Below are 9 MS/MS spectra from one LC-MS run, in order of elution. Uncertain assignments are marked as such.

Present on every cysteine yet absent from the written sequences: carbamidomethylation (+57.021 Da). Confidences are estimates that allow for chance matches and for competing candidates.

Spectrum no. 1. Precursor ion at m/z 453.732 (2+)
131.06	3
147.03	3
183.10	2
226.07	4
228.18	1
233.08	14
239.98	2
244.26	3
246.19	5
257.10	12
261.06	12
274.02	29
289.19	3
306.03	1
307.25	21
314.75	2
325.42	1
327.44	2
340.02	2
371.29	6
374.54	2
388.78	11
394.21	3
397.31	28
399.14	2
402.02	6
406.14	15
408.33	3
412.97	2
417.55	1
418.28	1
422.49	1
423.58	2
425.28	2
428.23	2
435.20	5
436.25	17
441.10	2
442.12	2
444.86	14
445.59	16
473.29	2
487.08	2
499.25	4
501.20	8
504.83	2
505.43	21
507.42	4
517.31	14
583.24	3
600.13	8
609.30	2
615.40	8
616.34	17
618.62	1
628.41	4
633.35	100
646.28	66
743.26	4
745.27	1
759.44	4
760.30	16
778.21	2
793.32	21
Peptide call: ICQVVCK
Confidence in the match: highly likely
Chemical formula: C37H67N11O11S2
Explained peaks:
mz,ion
633.35,y5
274.02,b2
397.31,y6^2+
307.25,y2
505.43,y4
793.32,y6
616.34,y5-NH3
760.30,b6
406.14,y3
444.86,parent-H2O^2+
501.20,b4
600.13,b5
402.02,b3
246.19,a2
743.26,b6-NH3
147.03,y1
583.24,b5-NH3
289.19,y2-H2O
473.29,a4

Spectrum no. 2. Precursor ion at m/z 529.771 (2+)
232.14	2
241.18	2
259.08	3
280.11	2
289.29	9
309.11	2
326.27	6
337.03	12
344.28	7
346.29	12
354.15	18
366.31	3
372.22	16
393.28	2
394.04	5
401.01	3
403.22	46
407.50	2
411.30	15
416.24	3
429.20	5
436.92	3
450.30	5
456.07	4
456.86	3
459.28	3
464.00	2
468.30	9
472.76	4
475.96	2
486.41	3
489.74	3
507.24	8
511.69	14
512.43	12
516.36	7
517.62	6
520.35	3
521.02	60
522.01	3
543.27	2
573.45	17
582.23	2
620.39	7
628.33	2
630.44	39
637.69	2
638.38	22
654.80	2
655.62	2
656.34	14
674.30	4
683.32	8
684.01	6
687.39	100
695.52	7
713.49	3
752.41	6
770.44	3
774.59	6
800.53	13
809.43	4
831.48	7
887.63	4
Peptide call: EIERQGGGGR
Confidence in the match: about even
Explained peaks:
mz,ion
687.39,y7
521.02,parent-H2O^2+
403.22,y5
638.38,b5-H2O
354.15,b3-H2O
372.22,b3
656.34,b5
346.29,y4
289.29,y3
752.41,b7-H2O
809.43,b8-H2O
770.44,b7
713.49,b6
232.14,y2

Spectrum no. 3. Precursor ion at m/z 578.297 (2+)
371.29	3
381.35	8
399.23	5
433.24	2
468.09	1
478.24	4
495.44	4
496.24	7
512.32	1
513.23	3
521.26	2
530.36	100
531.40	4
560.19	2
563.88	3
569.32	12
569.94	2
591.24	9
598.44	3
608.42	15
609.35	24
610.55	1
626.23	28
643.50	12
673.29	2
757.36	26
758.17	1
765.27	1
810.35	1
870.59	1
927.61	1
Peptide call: no peptide assigned

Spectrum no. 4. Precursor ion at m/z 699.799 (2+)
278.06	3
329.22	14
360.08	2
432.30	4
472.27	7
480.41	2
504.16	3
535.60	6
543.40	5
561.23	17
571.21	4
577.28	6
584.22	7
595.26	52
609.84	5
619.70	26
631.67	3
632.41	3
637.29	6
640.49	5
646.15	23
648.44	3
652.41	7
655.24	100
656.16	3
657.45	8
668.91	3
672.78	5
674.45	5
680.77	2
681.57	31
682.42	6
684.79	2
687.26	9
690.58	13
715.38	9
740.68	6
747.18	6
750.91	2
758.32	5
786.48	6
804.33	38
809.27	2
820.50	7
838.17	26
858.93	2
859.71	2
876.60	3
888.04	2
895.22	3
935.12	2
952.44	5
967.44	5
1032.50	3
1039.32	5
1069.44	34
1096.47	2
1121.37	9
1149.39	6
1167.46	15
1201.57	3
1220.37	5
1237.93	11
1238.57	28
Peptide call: unidentified

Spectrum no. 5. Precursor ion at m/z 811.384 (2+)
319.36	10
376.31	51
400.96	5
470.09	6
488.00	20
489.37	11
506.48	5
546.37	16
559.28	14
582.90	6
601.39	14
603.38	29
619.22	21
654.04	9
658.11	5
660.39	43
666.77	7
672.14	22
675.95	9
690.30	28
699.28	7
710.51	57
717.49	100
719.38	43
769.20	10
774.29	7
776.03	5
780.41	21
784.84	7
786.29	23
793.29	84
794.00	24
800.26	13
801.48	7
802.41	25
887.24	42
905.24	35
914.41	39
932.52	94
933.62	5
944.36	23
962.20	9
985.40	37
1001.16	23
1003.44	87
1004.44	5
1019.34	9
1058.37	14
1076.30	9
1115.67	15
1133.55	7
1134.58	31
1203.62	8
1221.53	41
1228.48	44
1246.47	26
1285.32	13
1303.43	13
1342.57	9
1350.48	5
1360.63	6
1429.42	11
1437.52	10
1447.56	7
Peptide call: AISESMANTGGGGLGGSR
Confidence in the match: almost certain
Chemical formula: C63H108N22O26S
Explained peaks:
mz,ion
717.49,y9
932.52,y11
1003.44,y12
376.31,y4
660.39,y8
719.38,y16^2+
1221.53,y14
905.24,b9
1134.58,y13
603.38,y7
690.30,b7
1246.47,b14
802.41,parent-H2O^2+
944.36,b10-H2O
786.29,b8-H2O
672.14,b7-H2O
619.22,b6
488.00,b5
546.37,y6
601.39,b6-H2O
1058.37,b12-H2O
1303.43,b15
489.37,y5
319.36,y3
1437.52,y16
1076.30,b12
1342.57,b16-H2O
962.20,b10
1019.34,b11
675.95,y15^2+
1203.62,y14-H2O
1447.56,b17
1133.55,b13
699.28,y9-H2O
666.77,y15-H2O^2+
1360.63,b16
470.09,b5-H2O
933.62,y11 isotope
776.03,y17^2+
1004.44,y12 isotope
1350.48,y15

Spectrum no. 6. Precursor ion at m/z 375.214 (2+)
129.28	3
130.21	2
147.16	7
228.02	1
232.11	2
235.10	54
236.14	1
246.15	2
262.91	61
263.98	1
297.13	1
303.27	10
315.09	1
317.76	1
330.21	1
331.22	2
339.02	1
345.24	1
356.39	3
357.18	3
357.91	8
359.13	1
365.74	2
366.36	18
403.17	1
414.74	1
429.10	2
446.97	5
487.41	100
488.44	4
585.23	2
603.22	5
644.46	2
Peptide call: DFLAGVK
Confidence in the match: highly likely
Chemical formula: C35H56N8O10
Explained peaks:
mz,ion
487.41,y5
262.91,b2
235.10,a2
366.36,parent-H2O^2+
303.27,y3
357.91,b3-H2O
147.16,y1
603.22,b6
446.97,b4
488.44,y5 isotope
357.18,y4-NH3
585.23,b6-H2O

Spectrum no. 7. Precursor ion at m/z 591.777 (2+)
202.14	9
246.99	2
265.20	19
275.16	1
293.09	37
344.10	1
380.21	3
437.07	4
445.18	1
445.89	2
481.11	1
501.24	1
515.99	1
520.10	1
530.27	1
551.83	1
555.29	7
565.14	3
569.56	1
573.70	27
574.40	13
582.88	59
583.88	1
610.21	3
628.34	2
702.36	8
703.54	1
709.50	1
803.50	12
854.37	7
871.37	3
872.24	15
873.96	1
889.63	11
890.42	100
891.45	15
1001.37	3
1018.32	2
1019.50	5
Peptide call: YESTFNFFK
Confidence in the match: almost certain
Chemical formula: C58H75N11O16
Explained peaks:
mz,ion
890.42,y7
582.88,parent-H2O^2+
293.09,b2
265.20,a2
891.45,y7 isotope
872.24,b7-NH3
803.50,y6
702.36,y5
555.29,y4
380.21,b3
871.37,b7-H2O
1001.37,y8-H2O
610.21,b5-H2O
628.34,b5
1018.32,b8-H2O
703.54,y5 isotope
275.16,b2-H2O

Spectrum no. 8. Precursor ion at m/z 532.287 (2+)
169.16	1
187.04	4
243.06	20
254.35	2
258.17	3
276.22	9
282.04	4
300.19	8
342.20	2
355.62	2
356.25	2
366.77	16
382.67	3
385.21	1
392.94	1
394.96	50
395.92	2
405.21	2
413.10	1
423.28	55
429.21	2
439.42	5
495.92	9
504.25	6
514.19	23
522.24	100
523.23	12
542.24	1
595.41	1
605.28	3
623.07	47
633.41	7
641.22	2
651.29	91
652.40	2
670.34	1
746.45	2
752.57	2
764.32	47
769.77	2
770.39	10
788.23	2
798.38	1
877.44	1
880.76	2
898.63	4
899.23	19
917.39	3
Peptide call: EGILEVFEK
Confidence in the match: almost certain
Chemical formula: C49H78N10O16
Explained peaks:
mz,ion
522.24,y4
651.29,y5
423.28,y3
764.32,y6
514.19,a5
770.39,b7-H2O
276.22,y2
300.19,b3
633.41,y5-H2O
504.25,y4-H2O
439.42,y7^2+
282.04,b3-H2O
187.04,b2
917.39,b8
382.67,y6^2+
258.17,y2-H2O
746.45,y6-H2O
405.21,y3-H2O
652.40,y5 isotope
542.24,b5

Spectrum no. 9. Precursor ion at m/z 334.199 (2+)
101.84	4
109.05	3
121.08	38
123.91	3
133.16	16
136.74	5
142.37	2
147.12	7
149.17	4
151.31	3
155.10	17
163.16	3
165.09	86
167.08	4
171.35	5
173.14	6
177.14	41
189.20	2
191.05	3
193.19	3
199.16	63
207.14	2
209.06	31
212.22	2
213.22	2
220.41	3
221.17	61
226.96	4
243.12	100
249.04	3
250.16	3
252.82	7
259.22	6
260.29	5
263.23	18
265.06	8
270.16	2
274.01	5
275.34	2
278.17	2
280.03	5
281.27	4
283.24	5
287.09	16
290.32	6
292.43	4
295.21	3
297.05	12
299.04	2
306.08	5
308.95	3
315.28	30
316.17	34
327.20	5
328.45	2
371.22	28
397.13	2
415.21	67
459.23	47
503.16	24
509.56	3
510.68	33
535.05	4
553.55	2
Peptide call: unidentified

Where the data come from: The origin of the sample is Nephila pilipes. Cleaved with trypsin. Acquired on LTQ Orbitrap. The fragment scans are low resolution (about ±0.5 m/z).